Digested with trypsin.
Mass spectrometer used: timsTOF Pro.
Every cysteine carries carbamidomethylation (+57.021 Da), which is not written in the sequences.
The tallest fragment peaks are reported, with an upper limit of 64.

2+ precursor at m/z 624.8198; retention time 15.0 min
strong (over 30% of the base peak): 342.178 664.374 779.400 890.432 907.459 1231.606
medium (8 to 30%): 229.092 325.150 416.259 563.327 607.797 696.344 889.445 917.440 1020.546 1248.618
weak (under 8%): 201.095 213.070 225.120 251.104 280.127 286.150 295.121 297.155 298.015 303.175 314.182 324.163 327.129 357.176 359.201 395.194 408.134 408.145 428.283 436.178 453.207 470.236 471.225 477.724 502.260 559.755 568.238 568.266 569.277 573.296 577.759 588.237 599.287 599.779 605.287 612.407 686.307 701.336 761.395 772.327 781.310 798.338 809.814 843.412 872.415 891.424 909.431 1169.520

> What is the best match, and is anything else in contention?
1. NNIQDTFLQR: 99%

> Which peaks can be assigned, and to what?
ion	m/z
y2	303.175
y3	416.259
y4	563.327
y5	664.374
y6	779.400
y7	907.459
y8	1020.546
b2	229.092
b3	342.178
b4	470.236
b6	686.307
y2-17	286.150
y6-18	761.395
y7-18	889.445
y7-17	890.432
y8-17^2	502.260
b3-18	324.163
b3-17	325.150
b4-17	453.207
b5-17	568.238
a2	201.095
a3	314.182
internal IQD	357.176

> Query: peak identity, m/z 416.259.
The ion at m/z 416.259 is y3, corresponding to the last 3 residues (LQR), charge 1+.

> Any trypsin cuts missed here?
It has none.